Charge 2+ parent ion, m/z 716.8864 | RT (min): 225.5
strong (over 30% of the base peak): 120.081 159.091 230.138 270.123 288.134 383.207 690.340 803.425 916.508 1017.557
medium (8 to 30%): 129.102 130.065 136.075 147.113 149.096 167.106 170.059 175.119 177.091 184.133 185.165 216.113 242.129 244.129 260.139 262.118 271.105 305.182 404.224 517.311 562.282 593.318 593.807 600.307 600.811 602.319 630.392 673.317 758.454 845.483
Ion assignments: y1-18 (129.102) | y1 (147.113) | imm W (159.091) | int(WT-28) (260.139) | int(WT-18) (270.123) | int(WT) (288.134) | y3 (305.182) | y5 (562.282) | b10(2+) (593.318) | y10-17(2+) (593.807) | y10(2+) (602.319) | y6-17 (673.317) | y6 (690.340) | y7 (803.425) | y8 (916.508) | y9 (1017.557)
Possible identities:
- TKWTLLQEQGTK (90%)
PTMs: none
Monoisotopic mass: 1431.7722 Da

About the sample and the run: Sample species: Homo sapiens. Sample details: extract: multidrug inhibitor bead kinase enrichment; method: 2 m monolithic silica-C18 column, Q Exactive. Method used for fragmentation: HCD.